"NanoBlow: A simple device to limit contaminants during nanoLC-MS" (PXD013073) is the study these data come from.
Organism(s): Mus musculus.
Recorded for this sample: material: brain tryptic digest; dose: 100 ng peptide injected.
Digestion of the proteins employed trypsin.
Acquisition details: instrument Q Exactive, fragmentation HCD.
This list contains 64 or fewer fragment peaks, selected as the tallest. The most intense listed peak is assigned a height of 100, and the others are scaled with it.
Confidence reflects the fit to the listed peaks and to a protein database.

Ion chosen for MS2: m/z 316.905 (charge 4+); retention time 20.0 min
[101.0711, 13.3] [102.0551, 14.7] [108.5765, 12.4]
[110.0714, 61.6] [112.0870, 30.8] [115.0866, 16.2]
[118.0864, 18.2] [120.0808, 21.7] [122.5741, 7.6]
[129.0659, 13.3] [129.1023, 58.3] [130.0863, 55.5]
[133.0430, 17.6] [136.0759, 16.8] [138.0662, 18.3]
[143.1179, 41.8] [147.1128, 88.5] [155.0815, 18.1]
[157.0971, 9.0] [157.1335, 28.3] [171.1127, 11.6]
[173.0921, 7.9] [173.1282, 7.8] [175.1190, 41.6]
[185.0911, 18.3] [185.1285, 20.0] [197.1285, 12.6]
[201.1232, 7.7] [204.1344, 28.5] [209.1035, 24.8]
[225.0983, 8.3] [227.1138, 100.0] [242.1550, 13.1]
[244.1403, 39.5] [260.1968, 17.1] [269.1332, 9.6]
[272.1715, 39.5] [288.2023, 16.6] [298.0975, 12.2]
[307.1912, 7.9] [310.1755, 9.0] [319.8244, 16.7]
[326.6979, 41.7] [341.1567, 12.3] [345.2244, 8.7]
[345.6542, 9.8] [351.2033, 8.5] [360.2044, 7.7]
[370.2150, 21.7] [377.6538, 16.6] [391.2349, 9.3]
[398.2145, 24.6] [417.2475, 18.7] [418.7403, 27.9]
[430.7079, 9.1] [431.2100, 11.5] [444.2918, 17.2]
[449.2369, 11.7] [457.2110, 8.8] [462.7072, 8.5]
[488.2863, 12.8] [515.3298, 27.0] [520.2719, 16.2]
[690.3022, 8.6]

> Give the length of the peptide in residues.
The peptide is 10 residues long.

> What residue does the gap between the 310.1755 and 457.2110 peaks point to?
For a gap of 147.0355, the match is methionine (M) with oxidation, with residue mass 147.0354.

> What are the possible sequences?
SRPGLC(+57.02)HM(+15.99)YK, 0.99

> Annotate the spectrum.
147.1128 (y1 +K) | 310.1755 (y2 +Y) | 457.2110 (y3 +M(+15.99)) | 377.6538 (y5^2 +C(+57.02)H) | 462.7072 (y7^2 +GL) | 341.1567 (y8^3 +P) | 244.1403 (b2 +SR) | 122.5741 (b2^2) | 398.2145 (b4 +PG) | 129.1023 (y1-H2O) | 130.0863 (y1-NH3) | 690.3022 (y5-CH4SO) | 345.6542 (y5-CH4SO^2) | 430.7079 (y7-CH4SO^2) | 227.1138 (b2-NH3) | 110.0714 (imm(H)) | 112.0870 (imm(R-NH3)) | 133.0430 (imm(C(cam))) | 136.0759 (imm(Y))

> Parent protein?
Isoform 4 of Myelin basic protein (Mbp, P04370-4), residues 74 to 83.